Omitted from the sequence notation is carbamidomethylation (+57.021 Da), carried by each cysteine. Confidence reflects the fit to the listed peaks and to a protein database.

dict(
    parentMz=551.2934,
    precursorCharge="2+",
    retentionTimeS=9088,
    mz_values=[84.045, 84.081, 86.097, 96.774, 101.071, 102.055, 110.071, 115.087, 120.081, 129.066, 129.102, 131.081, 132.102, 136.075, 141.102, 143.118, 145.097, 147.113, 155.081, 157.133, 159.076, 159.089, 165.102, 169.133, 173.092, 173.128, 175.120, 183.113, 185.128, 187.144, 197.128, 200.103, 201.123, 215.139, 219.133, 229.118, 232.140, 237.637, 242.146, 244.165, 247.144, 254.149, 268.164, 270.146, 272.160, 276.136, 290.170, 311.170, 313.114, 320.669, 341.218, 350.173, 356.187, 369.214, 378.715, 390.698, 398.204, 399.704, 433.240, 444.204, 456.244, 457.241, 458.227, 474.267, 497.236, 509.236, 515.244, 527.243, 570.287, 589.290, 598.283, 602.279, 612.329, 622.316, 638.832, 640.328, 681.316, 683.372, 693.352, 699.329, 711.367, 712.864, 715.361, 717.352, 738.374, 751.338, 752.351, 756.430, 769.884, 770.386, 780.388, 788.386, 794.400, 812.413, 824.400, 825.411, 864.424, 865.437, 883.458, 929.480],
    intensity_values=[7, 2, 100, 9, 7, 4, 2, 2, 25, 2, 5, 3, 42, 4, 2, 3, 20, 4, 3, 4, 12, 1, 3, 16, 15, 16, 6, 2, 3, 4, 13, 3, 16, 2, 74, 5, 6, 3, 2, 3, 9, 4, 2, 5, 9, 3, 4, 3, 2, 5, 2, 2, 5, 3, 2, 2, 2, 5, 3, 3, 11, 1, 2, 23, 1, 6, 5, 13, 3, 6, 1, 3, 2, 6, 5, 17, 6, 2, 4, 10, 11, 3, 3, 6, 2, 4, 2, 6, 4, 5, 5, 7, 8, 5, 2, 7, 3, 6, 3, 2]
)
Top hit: TAPVGGSELASL
Confidence: 0.99
Other candidates: n/a
Chemical formula: C47H80N12O18 | Monoisotopic mass: 1100.5714 Da | Mass error: +0.8 ppm | Intensity explained: 57% | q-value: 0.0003 | Peptide ends: one end was not made by the enzyme
Fragment matches: 86.10: Imm-L/I; 219.13: y(2)+; 132.10: y(1)+; 145.10: a(2)+; 201.12: y(2)-H2O+; 169.13: PV-CO internal; 173.09: b(2)+; 527.24: PVGGSE internal; 197.13: PV internal; 159.08: AS internal; 699.33: b(8)+; 272.16: y(3)-H2O+; 794.40: b(9)-H2O+; 84.05: Imm-E-H2O; 681.32: b(8)-H2O+; 865.44: b(10)-H2O+; 270.15: b(3)+; 812.41: b(9)+; 290.17: y(3)+; 254.15: PVG internal; 157.13: LA-CO internal; 102.06: Imm-E; 185.13: LA internal; 131.08: AS-CO internal; 883.46: b(10)+; 715.36: y(8)-H2O+; 369.21: b(4)+; 155.08: b(2)-H2O+; 311.17: PVGG internal; 570.29: b(7)+; 398.20: PVGGS internal; 242.15: a(3)+; 341.22: a(4)+; 268.16: APV internal

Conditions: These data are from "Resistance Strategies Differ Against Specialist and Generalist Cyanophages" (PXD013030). Proteins were proteolysed with trypsin. MS instrument: Q Exactive | fragmentation: HCD.